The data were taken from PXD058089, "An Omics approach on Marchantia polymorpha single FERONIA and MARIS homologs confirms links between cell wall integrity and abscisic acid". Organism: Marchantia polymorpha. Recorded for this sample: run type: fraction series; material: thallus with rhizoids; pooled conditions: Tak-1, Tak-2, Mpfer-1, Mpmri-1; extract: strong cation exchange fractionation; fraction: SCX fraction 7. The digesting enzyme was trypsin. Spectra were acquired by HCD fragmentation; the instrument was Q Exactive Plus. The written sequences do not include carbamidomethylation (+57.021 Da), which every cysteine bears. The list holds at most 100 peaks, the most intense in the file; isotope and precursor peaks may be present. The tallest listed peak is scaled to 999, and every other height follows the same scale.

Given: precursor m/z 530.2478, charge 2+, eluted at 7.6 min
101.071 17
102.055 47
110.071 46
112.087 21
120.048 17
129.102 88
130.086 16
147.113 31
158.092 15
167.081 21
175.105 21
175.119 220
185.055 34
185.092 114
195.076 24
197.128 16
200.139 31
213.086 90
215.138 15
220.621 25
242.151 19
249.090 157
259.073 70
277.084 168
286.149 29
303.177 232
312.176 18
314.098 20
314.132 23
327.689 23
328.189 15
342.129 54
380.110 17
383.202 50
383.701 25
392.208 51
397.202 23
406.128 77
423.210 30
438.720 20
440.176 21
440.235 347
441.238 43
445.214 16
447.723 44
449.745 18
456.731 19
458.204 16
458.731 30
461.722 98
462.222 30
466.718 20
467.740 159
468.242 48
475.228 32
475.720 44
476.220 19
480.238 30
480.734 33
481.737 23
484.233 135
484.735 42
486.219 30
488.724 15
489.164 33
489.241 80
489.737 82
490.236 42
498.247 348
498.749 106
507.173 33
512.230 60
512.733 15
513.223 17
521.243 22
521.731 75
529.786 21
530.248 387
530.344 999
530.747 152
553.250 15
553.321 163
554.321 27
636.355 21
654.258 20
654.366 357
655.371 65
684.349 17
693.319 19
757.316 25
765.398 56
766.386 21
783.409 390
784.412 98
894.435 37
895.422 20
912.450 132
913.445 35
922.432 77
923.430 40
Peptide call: M[Oxidation]EETLHQR
Match probability: 99%
Formula: C42H70N14O16S
Calculated monoisotopic mass: 1058.4815 Da
Cleavages seen: 7 of 7
Labelled peaks:
y(1)	175.119
y(2)	303.177
y(3)	440.235
y(4)	553.321
y(5)	654.366
y(5)(2+)	327.689
y(6)	783.409
y(6)(2+)	392.208
y(7)	912.450
y(7)(2+)	456.731
b(2)	277.084
b(3)	406.128
b(4)	507.173
b(6)	757.316
y(1)-17	158.092
y(2)-17	286.149
y(3)-17	423.210
y(5)-18	636.355
y(6)-18	765.398
y(6)-17	766.386
y(6)-18(2+)	383.202
y(7)-18	894.435
y(7)-17	895.422
y(7)-18(2+)	447.723
b(2)-64	213.086
b(2)-18	259.073
b(3)-64	342.129
b(4)-18	489.164
b(6)-64	693.319
a(1)	120.048
a(2)	249.090
precursor-64(2+)	498.247
precursor-18(2+)	521.243
precursor-17(2+)	521.731
precursor(2+)	530.248
internal-TL-18	197.128
internal-TL	215.138
immonium Q	101.071
immonium E	102.055
immonium H	110.071
immonium R-17	112.087
y(5)(2+) isotope	328.189
y(6)-18(2+) isotope	383.701
y(3) isotope	441.238
precursor-64(2+) isotope	498.749
precursor(2+) isotope	530.747
y(4) isotope	554.321
y(5) isotope	655.371
y(6) isotope	784.412